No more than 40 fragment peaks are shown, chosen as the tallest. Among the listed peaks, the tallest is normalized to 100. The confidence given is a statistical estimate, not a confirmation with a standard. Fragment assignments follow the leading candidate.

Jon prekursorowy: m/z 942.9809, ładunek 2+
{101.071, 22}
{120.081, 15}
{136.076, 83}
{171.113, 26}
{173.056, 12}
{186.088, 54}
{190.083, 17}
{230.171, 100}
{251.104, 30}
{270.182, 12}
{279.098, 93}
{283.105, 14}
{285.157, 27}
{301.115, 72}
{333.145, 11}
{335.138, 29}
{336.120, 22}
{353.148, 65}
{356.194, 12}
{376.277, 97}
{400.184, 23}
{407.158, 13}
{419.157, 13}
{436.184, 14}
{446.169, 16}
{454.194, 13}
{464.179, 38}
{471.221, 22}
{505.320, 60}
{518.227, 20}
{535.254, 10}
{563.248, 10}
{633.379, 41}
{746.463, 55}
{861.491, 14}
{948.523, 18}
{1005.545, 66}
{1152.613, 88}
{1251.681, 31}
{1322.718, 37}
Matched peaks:
* 101.071 = imm. Q
* 120.081 = imm. F
* 136.076 = imm. Y
* 171.113 = VA internal
* 173.056 = DG internal
* 186.088 = GQ internal
* 230.171 = whole tag
* 251.104 = a_2
* 270.182 = VAV internal
* 279.098 = b_2
* 285.157 = GQV internal
* 301.115 = DGQ internal
* 336.120 = b_3
* 356.194 = GQVA internal
* 376.277 = y_1
* 400.184 = DGQV internal
* 407.158 = FGSD internal
* 436.184 = a_4
* 446.169 = b_4-H2O
* 464.179 = b_4
* 505.320 = y_2
* 535.254 = a_5
* 563.248 = b_5
* 633.379 = y_3
* 746.463 = y_4
* 861.491 = y_5
* 948.523 = y_6
* 1005.545 = y_7
* 1152.613 = y_8
* 1251.681 = y_9
* 1322.718 = y_10
Likeliest peptide: YDGQVAVFGSDLQEK(+229.16), 99%
Modifications: a TMT 6/10/11-plex tag on K15 | Formula: C81[13C]4H130N19[15N]O28 | Error: +0.2 ppm | Cleavages seen: 13 of 14 | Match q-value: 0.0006 | Source protein: Ubiquitin-like modifier-activating enzyme 1 (UBA1, P22314)

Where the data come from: The analysed material came from Homo sapiens. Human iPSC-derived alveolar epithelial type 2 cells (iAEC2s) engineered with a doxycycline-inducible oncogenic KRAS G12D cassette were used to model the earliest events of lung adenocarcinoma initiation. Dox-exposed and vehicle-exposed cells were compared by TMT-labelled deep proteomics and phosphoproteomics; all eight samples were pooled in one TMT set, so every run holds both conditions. Recorded for this sample: strain: iPSC line with NKX2-1 GFP and SFTPC tdTomato reporters; material: iPSC-derived alveolar epithelial type 2 cells; genotype: doxycycline-inducible KRAS G12D in AAVS1; extract: whole proteome; tmt mix: doxycycline vs vehicle. The protease used was trypsin. Spectra from Q Exactive HF-X. Fragments with a clear isotope pattern were recalculated as singly charged ions.